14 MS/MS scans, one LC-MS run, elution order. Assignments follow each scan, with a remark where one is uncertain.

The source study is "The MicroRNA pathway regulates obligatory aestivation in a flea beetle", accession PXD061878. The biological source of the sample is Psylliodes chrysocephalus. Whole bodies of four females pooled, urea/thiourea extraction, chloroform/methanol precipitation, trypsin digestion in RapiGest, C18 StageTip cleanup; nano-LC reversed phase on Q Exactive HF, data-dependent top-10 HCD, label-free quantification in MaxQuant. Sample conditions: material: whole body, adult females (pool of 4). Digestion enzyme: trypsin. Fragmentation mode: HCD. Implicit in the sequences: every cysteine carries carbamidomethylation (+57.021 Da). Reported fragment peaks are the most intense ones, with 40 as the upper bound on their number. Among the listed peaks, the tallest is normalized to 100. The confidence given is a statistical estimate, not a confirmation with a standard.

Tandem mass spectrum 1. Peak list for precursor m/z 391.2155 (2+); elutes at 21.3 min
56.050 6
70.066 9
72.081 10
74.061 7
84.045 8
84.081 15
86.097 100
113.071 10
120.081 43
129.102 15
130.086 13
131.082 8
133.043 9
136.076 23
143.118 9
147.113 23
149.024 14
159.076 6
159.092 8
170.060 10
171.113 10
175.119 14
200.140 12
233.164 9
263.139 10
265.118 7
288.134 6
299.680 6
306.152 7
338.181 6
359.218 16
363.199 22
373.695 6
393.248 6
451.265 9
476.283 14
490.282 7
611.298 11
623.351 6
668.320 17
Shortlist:
#1 GTFLTSR [moderate, 70%]
Fragment ions: immonium T at 74.061, immonium L/I at 86.097, immonium F at 120.081, a2 at 131.082, b2 at 159.076, y1 at 175.119, b3-H2O at 288.134, y3 at 363.199, y4 at 476.283, y5 at 623.351

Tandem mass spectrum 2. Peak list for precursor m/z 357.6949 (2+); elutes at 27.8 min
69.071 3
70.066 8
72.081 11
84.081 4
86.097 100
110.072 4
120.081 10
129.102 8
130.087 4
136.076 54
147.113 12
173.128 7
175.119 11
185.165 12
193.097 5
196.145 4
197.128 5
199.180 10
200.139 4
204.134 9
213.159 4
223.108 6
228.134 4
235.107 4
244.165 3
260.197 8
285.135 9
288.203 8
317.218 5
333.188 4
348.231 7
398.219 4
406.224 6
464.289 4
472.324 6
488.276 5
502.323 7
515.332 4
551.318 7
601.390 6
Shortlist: unassigned

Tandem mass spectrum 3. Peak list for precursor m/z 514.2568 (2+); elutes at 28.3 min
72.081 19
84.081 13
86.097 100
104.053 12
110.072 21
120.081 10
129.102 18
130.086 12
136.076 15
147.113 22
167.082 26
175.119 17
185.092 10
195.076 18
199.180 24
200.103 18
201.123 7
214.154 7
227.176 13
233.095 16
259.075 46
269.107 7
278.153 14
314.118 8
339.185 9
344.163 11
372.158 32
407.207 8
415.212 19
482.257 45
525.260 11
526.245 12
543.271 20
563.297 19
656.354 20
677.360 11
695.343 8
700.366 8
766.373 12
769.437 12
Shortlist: none found

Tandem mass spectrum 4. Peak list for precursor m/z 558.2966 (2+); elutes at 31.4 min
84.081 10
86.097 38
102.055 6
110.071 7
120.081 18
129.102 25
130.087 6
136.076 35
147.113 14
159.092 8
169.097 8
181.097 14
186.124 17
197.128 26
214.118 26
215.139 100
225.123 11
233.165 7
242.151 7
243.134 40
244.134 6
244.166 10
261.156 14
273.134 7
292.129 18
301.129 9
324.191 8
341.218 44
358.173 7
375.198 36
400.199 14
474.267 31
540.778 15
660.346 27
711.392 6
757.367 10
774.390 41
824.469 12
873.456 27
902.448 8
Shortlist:
#1 EIVNWVNNK [very high, 99%]
Fragment ions: immonium K-NH3 at 84.081, immonium L/I at 86.097, a1 at 102.055, y1-H2O at 129.102, y1-NH3 at 130.087, y1 at 147.113, immonium W at 159.092, VN-CO internal at 186.124, VN internal at 214.118, a2 at 215.139, b2-H2O at 225.123, b2 at 243.134, y2 at 261.156, NW-CO internal at 273.134, NW internal at 301.129, b3-H2O at 324.191, y3-NH3 at 358.173, y3 at 375.198, VNW internal at 400.199, y4 at 474.267, y5 at 660.346, y6-NH3 at 757.367, y6 at 774.390, y7 at 873.456

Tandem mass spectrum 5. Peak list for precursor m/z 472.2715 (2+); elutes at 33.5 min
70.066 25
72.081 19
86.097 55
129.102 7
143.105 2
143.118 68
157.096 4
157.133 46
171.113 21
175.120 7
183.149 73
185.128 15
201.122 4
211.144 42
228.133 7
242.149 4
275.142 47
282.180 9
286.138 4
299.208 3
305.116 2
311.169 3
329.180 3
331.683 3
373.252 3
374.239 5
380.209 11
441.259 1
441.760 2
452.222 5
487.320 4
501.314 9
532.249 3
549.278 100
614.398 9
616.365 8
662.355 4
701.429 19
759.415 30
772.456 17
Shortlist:
#1 ALPLPGGYR [high, 85%]
Fragment ions: immonium P at 70.066, immonium L/I at 86.097, a2 at 157.133, y1 at 175.120, LP-CO internal at 183.149, b2 at 185.128, LP internal at 211.144, y5 2+ at 275.142, b3 at 282.180, y6 2+ at 331.683, y7 2+ at 380.209, y4 at 452.222, y5-NH3 at 532.249, y5 at 549.278, y6 at 662.355, y7 at 759.415
Apparently also in the isolation window: AVGVELNLK (2+), giving b2 at 171.113, b3 at 228.133, y3 at 374.239, y4 at 487.320, y5 at 616.365, y7 at 772.456

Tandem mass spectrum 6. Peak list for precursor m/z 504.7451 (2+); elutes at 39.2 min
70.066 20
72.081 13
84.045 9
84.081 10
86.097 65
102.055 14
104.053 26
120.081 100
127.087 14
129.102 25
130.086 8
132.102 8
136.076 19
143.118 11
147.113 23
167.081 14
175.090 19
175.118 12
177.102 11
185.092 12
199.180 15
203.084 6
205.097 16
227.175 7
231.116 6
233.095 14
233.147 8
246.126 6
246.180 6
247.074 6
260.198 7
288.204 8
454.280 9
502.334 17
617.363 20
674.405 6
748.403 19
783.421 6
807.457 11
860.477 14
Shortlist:
#1 EMMDTLIR [high, 90%]
Fragment ions: immonium E-H2O at 84.045, immonium L/I at 86.097, a1 at 102.055, immonium M at 104.053, y1 at 175.118, a2 at 233.095, y2 at 288.204, y4 at 502.334, y5 at 617.363, y6 at 748.403

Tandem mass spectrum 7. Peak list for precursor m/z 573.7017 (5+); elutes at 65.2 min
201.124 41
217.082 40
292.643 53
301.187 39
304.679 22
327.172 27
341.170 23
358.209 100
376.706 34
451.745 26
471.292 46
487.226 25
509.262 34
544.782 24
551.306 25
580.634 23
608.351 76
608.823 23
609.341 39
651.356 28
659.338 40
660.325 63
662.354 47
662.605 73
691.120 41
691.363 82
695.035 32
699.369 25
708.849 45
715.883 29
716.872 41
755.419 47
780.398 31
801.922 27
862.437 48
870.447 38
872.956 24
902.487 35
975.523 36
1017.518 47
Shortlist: unidentified
A peptide near this m/z would explain some peaks: TDNRPPVLVMHGLLGSSADFFHIGPGK (5+), giving b2 at 217.082, y3 at 301.187, y4 at 358.209, y5 at 471.292, b4 at 487.226, y6 at 608.351, y7 at 755.419, b7 at 780.398, y8 at 902.487, y9 at 1017.518

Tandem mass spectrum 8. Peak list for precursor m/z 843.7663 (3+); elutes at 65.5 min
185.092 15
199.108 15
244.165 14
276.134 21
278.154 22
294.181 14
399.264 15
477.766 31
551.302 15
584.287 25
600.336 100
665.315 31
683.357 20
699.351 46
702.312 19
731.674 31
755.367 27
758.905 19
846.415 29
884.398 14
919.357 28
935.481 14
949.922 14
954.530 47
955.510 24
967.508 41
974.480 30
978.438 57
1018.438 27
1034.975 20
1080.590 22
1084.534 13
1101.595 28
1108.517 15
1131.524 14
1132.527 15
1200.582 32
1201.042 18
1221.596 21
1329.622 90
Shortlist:
#1 TSALKPDLQFVPTIVYDDEYSK [high, 90%]
Fragment ions: y3 2+ at 199.108, b9 2+ at 477.766, b10 2+ at 551.302, y11 2+ at 665.315, b9 at 954.530, y8 at 1018.438, b10 at 1101.595, y9 at 1131.524, y9 isotope at 1132.527, y11 at 1329.622

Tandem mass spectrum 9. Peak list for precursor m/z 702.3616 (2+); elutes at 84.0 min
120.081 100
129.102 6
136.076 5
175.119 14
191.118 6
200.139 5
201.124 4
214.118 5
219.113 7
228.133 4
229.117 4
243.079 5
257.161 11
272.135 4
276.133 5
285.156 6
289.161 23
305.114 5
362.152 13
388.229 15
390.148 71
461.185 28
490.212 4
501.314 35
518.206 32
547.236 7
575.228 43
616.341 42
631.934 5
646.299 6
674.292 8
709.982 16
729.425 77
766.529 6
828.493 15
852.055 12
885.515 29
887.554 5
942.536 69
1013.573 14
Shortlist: no confident match

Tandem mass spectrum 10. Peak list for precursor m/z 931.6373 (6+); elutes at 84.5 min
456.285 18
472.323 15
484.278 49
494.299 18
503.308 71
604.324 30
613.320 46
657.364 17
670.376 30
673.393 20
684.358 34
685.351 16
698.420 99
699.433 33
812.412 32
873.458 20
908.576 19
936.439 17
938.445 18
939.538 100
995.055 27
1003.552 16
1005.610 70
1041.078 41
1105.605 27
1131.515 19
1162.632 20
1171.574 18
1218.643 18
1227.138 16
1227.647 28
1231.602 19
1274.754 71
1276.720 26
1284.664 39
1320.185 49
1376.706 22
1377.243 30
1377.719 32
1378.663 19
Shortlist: unidentified

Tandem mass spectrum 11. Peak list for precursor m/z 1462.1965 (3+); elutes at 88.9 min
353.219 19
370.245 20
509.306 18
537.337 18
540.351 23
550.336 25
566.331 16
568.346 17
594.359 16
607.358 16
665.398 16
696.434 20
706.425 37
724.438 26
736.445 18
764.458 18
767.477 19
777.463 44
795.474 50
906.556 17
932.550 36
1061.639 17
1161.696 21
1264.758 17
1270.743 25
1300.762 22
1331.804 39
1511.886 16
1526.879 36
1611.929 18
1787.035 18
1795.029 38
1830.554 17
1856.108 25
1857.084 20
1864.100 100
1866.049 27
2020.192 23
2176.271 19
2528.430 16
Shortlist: unassigned

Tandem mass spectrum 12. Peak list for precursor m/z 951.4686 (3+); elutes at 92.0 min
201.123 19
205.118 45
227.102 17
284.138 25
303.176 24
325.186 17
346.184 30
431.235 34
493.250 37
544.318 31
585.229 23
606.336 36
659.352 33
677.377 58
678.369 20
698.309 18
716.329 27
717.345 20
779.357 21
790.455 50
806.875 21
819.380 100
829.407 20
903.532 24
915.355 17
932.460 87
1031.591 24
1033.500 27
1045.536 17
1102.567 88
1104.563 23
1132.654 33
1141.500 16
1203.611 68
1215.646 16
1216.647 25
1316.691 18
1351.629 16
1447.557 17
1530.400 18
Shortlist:
#1 EGPFDGILGFSQGACLTGLLCDLQQR [high, 90%]
Fragment ions: y2 at 303.176, y3 at 431.235, y4 at 544.318, b6-H2O at 585.229, y5 at 659.352, b7-H2O at 698.309, b7 at 716.329, y6 at 819.380, b8 at 829.407, y7 at 932.460, b10 at 1033.500, y8 at 1045.536, y9 at 1102.567, y10 at 1203.611, y11 at 1316.691

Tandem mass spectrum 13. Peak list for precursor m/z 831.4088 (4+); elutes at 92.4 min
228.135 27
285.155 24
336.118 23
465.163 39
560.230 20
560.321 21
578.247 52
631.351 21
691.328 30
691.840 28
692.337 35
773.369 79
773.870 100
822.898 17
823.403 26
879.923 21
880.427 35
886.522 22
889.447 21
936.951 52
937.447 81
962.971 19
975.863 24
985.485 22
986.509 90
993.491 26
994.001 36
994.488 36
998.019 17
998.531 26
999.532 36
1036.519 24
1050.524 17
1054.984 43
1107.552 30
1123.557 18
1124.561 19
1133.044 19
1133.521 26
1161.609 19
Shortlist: none found

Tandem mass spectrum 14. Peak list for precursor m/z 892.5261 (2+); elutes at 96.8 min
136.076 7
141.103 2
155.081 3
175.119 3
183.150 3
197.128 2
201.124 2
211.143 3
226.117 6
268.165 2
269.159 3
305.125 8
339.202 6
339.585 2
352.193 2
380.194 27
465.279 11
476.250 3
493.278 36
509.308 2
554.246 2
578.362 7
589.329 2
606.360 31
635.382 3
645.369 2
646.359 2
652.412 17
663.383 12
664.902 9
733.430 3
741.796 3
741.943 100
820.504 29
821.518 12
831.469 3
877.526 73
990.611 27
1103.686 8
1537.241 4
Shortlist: unassigned